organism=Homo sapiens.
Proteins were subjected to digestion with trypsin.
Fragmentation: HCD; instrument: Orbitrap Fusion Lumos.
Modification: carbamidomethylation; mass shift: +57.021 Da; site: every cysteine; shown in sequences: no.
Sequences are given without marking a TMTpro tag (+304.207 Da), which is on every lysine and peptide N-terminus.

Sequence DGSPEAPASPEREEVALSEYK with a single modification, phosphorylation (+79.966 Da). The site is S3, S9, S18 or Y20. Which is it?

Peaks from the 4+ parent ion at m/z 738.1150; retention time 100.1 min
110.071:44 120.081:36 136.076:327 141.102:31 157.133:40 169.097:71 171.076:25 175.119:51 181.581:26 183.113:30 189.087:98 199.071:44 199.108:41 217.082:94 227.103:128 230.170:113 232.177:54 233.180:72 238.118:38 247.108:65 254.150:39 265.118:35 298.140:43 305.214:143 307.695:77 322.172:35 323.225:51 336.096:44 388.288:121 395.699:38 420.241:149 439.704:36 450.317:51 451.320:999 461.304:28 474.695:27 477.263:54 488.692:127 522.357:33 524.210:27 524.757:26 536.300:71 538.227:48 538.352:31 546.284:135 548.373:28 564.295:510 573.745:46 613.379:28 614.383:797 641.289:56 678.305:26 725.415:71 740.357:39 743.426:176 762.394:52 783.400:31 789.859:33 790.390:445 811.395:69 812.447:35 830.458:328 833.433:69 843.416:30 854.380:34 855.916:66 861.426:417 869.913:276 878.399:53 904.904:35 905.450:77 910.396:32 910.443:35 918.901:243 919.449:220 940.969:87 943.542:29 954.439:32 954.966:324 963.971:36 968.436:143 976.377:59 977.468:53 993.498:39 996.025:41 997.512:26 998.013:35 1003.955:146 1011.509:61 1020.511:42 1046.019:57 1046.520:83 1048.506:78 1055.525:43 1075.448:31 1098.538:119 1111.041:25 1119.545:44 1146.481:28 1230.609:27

When tested against b(3)+ at 564.295, b(5)+ at 790.390 and b(6)+ at 861.426, the placement at S9 holds and the placement at S3 does not. A modification at S9 accounts for y(4)+ at 830.458, b(14)++ at 918.901 and b(16)++ at 1003.955, whereas one at S18 does not. y(2)+ at 614.383, y(4)+ at 830.458 and b(14)++ at 918.901 will fit S9 but will not fit Y20. Site: S9. Peptide: DGSPEAPAS(+79.97)PEREEVALSEYK.

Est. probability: 99%
Annotation: y(1)+ = 451.320, y(2)+ = 614.383, b(3)+ = 564.295, b(5)+ = 790.390, b(6)+ = 861.426, y(4)+ = 830.458, Y immonium = 136.076, b(16)-H3PO4++ = 954.966, b(14)-H3PO4++ = 869.913, b(14)++ = 918.901, b(15)-H3PO4++ = 919.449, y(3)+ = 743.426, b(1)+ = 420.241, b(16)++ = 1003.955, intact tag = 305.214, b(15)++ = 968.436, b(3)-H2O+ = 546.284, internal PE = 227.103, b(9)-H3PO4+ = 1098.538, internal SE-CO = 189.087, internal SE = 217.082, y(2)++ = 307.695, y(3)-H2O+ = 725.415, internal AP = 169.097, a(3)+ = 536.300, a(6)+ = 833.433, b(8)-H2O+ = 1011.509, internal PEREE = 641.289, b(2)+ = 477.263, a(5)+ = 762.394, internal PAS(+79.97) = 336.096, b(19)-H3PO4++ = 1119.545, internal SE-H2O = 199.071, internal PEA = 298.140, y(15)-H3PO4++ = 996.025, internal PE-CO = 199.108, internal PEREEV = 740.357, y(4)-H2O+ = 812.447, b(13)++ = 854.380, b(12)++ = 789.859, b(14)-NH3++ = 910.396, internal AP-CO = 141.102, b(6)-H2O+ = 843.416, y(5)+ = 943.542